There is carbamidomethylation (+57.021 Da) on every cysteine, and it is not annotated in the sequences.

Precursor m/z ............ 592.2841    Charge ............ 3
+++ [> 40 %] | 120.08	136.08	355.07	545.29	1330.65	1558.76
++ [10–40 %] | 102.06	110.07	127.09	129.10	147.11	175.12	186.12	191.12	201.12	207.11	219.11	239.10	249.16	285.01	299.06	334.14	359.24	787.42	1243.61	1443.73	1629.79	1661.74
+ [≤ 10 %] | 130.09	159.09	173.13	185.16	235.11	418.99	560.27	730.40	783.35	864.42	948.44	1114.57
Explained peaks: {"175.12": "y1 +R", "545.29": "y4 +PCL", "730.40": "y6 +GK", "787.42": "y7 +G", "1661.74": "y13", "249.16": "a2", "102.06": "immonium E", "110.07": "immonium H", "136.08": "immonium Y", "159.09": "immonium W"}
Ranking:
  IYHEW[Oxidation]NEGGKPCLR (30%)
  IYH[Oxidation]EWNEGGKPCLR (10%)

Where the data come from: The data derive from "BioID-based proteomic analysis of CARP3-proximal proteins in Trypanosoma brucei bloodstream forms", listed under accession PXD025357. Taxonomy: Trypanosoma brucei. Conditions of this sample: material: cells; time: bloodstream form. Proteolytic enzyme: trypsin. Which instrument? Q Exactive. The software merged each recognised isotope cluster into one peak at charge 1.